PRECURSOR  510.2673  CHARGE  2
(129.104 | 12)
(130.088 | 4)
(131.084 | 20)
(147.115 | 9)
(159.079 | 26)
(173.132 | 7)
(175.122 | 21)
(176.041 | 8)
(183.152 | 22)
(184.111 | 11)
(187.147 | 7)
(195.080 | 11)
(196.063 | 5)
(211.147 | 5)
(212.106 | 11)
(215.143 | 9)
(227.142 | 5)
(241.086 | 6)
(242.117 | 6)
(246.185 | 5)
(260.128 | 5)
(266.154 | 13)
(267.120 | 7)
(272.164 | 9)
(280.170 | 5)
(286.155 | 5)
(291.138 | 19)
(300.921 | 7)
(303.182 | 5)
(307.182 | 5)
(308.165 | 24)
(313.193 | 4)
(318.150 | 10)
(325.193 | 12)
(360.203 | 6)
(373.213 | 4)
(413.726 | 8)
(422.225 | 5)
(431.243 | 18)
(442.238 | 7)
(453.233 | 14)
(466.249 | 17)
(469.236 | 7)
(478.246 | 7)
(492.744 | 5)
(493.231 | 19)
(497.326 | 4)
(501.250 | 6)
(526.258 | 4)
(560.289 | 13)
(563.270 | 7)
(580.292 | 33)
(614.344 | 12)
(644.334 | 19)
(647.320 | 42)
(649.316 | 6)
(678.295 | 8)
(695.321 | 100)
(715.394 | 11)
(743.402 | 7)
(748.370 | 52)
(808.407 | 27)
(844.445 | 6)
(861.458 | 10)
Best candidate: SALTSEAANR
Probability correct: 0.99
Other contenders: none
Modifications: none | Elemental formula: C40H70N14O17 | Calculated mass: 1018.5043 Da | Precursor error: +15.4 ppm | Cleavages seen: 7 of 9 | From protein: Glycerate 2-kinase (garK, A0A1D2L5K2) | Species: Brochothrix thermosphacta
Ions assigned: 131.084 a2+; 159.079 b2+; 175.122 y1+; 272.164 b3+; 360.203 y3+; 373.213 b4+; 422.225 y8-H2O++; 431.243 y4+; 442.238 b5-H2O+; 560.289 y5+; 647.320 y6+; 748.370 y7+; 861.458 y8+

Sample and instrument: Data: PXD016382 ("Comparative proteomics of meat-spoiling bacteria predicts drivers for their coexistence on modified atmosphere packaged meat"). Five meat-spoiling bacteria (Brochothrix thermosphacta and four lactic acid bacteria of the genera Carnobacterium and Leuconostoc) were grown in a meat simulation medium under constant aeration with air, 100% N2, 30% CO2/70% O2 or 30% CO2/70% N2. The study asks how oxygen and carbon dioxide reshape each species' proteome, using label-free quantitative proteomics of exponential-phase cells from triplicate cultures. Sample conditions: material: bacterial cells; medium: meat simulation medium; time: exponential growth phase. The sample was digested using trypsin. Fragmentation was carried out by HCD, with Q Exactive HF-X as the instrument.